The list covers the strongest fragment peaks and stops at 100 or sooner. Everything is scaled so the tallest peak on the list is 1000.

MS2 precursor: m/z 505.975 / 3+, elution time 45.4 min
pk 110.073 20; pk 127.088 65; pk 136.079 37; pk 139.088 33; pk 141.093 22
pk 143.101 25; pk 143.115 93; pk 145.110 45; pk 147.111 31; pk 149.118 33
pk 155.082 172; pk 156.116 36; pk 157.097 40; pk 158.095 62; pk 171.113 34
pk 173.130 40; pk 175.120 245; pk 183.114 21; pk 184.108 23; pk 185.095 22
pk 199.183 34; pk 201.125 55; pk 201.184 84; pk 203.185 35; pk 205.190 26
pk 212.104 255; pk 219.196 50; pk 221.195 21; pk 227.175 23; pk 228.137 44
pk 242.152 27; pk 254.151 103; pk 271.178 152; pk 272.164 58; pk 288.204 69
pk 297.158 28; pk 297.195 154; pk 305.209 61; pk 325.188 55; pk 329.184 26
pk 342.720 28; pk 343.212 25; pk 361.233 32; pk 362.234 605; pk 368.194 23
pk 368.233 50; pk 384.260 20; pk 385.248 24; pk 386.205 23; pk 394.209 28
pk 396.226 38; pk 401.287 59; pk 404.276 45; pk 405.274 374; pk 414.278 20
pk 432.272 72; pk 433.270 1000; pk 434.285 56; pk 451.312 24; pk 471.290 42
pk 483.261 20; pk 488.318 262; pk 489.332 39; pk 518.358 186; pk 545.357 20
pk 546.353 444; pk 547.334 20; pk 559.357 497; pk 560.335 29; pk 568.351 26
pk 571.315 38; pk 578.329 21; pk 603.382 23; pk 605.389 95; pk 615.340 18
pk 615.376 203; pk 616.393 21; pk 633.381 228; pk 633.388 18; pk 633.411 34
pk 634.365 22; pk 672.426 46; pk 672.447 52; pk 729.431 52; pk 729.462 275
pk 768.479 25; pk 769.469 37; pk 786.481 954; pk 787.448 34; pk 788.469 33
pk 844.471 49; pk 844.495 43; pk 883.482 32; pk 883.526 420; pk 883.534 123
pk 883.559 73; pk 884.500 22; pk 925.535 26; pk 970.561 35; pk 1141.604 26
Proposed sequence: [+304.2054]-GALSPGGLASLLR
P(correct): 99%
PTMs: an iTRAQ 8-plex tag on the N-terminus
Share of listed intensity explained: 69%
Backbone bonds with an ion: 12 of 12
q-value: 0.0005
Species: Felis catus
Order not shown by the fragments: none
Ion assignments: b(2) (433.270), y(8) (786.481), b(1) (362.234), y(5) (559.357), b(3) (546.353), a(2) (405.274), y(7) (729.462), y(4) (488.318), int PGG (212.104), y(1) (175.120), b(4)-H2O (615.376), a(3) (518.358), int PG (155.082), y(2)-NH3 (271.178), y(9) (883.534), a(4) (605.389), y(2) (288.204), int PG-CO (127.088), y(1)-NH3 (158.095), y(3) (401.287), int PGGL (325.188), int LS (201.125), y(6) (672.447), b(7) (844.471), y(4)-NH3 (471.290), int LS-CO (173.130), int PGGLA (396.226), y(10) (970.561), int GL (171.113), int GLA (242.152), int GLAS (329.184), y(8)-H2O (768.479), int LL (227.175), int LS-H2O (183.114), y(3)-NH3 (384.260), b(4) (633.388)

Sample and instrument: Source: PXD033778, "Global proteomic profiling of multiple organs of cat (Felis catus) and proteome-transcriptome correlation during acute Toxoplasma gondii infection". Organism(s): Felis catus. Sample conditions: time: 7 days post-infection. The enzyme used for digestion was trypsin. For these measurements the instrument was TripleTOF 5600.